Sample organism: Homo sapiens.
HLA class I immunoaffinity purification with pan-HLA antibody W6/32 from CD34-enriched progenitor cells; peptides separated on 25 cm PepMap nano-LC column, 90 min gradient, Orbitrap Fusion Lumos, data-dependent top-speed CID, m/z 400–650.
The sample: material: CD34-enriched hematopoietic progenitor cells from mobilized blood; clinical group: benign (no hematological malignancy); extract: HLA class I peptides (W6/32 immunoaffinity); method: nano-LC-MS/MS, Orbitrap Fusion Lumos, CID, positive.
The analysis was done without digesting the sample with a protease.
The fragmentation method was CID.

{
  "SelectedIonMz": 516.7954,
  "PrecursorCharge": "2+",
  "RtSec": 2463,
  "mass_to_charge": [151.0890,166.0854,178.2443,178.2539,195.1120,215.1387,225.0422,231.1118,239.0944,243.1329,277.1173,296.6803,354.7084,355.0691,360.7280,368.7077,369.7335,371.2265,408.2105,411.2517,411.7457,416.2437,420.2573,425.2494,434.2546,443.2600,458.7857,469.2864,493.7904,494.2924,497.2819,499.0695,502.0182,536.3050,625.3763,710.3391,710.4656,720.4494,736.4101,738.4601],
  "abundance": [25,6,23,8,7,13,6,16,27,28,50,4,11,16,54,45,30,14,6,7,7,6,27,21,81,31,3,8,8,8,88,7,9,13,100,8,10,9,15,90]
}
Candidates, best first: {"RSGPVKLEF": "firm"}
Mods: none; Elemental formula: C47H77N13O13; Error: -0.1 ppm; Explained intensity: 66%; Bonds covered: 4 of 8; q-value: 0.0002; Source protein: Transforming acidic coiled-coil-containing protein 3 (TACC3, Q9Y6A5); Position in protein: 332-340
Peak assignments: 166.0854 is y1, 215.1387 is internal LE-CO, 243.1329 is internal LE, 277.1173 is y2-H2O, 360.7280 is b7-H2O++, 369.7335 is b7++, 371.2265 is internal KLE, 408.2105 is y3, 425.2494 is b8-H2O++, 434.2546 is b8++, 469.2864 is a5, 497.2819 is b5, 536.3050 is y4, 625.3763 is b6, 710.4656 is a7, 720.4494 is b7-H2O, 738.4601 is b7